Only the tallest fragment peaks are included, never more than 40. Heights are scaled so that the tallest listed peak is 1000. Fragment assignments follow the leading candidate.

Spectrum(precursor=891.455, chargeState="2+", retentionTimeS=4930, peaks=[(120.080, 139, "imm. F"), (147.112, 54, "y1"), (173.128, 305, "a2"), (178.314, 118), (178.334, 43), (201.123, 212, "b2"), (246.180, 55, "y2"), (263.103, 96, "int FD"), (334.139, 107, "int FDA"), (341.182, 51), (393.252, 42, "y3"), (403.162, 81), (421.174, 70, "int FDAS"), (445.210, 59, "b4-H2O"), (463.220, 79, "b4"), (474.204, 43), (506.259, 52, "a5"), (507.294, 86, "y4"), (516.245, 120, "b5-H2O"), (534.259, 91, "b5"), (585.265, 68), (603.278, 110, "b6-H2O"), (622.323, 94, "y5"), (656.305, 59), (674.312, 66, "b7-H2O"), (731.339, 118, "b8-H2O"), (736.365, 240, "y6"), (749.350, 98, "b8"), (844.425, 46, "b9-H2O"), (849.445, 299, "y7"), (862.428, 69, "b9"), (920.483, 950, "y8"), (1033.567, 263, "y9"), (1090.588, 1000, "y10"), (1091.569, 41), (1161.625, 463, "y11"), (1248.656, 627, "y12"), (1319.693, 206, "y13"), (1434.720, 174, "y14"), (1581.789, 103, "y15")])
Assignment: SIFDASAGIALNDNFVK
ID confidence: 99%
Modifications: none
Intensity explained: 93%
Bonds covered: 15 of 16
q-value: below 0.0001
Observed mass: 1780.895 Da
Order taken from the database: S1-I2

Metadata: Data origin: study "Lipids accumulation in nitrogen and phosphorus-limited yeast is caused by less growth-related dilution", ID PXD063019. Species listed for the study: Yarrowia lipolytica and Rhodotorula toruloides. Experimental condition: strain: IFO0880; material: cells; method: label-free data-dependent acquisition, Orbitrap Fusion Lumos. The protease here was trypsin. Precursor fragmentation: HCD.